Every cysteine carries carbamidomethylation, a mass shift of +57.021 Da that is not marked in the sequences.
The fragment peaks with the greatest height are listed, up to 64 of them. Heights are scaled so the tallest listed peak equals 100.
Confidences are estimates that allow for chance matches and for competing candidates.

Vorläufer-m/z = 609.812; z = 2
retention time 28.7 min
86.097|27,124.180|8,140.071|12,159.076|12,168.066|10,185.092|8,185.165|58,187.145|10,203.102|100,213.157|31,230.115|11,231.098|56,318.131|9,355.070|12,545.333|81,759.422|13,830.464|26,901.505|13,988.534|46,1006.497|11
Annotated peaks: 545.333 y5, 759.422 y7, 830.464 y8, 901.505 y9, 988.534 y10, 231.098 b2, 318.131 b3, 203.102 a2, 159.076 int. SA, 230.115 int. SAA
Best hit: TESAAVDPTTVK
Assignment confidence: probable, 90%
Modified residues: none
Theoretical neutral mass: 1217.6139 Da
Bonds covered: 5 of 11
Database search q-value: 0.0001
Protein match: Sec-independent protein translocase protein TatA (tatA, A0AAJ5VE51)
Protein positions: 55-66
Measured neutral mass: 1217.609 Da
Residues the ladder does not order: T1-E2, V6-D7, P8-K12

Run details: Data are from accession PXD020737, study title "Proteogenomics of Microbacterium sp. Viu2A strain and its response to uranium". The sample was prepared from Microbacterium sp. Recorded for this sample: strain: Viu2A. Proteins were digested with trypsin. The experiment used Q Exactive HF as its mass spectrometer.